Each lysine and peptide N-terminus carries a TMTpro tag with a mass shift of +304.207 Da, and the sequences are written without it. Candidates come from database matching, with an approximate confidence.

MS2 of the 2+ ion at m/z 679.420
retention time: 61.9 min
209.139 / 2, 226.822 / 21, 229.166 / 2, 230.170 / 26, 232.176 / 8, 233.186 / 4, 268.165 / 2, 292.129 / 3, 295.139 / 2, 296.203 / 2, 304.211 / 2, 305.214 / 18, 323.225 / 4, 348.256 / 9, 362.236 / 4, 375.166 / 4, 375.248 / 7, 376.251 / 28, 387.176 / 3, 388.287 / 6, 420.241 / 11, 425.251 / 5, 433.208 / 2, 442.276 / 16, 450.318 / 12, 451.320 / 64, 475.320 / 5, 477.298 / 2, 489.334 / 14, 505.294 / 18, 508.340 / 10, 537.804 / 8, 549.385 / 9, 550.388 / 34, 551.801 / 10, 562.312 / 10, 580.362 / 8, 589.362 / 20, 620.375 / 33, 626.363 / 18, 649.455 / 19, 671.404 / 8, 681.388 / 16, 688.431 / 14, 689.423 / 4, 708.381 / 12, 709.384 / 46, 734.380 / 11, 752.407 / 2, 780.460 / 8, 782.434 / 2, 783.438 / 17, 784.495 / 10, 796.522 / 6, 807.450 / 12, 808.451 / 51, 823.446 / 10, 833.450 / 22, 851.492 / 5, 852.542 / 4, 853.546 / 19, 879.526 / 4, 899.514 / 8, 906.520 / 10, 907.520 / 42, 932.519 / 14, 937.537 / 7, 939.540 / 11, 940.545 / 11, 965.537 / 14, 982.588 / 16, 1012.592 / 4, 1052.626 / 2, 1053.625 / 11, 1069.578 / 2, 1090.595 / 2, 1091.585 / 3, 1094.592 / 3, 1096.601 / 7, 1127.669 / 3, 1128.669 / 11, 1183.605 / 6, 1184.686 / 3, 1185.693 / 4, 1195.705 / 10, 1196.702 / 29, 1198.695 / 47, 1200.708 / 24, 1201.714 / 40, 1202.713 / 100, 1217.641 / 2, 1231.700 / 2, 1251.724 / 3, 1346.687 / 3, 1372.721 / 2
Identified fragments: 451.320 is y(1) | 808.451 is b(5) | 709.384 is b(4) | 907.520 is b(6) | 550.388 is y(2) | 376.251 is b(1) | 853.546 is y(5) | 649.455 is y(3) | 505.294 is b(2) | 305.214 is intact tag | 681.388 is a(4) | 982.588 is y(6) | 562.312 is b(3) | 348.256 is a(1) | 780.460 is a(5) | 796.522 is y(4) | 879.526 is a(6) | 477.298 is a(2) | 433.208 is int EGFV
Candidate: AEGFVVK
Probability correct: 99%
Modified residues: only the fixed ones
Elemental formula: C51[13C]14H106N10[15N]4O16
Matched intensity: 34%
Backbone bonds with an ion: 6 of 6
Measured neutral mass: 1356.825 Da
Order not fixed by the main ion series: none

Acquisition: Proteins were proteolysed with trypsin. Acquired on Orbitrap Fusion Lumos.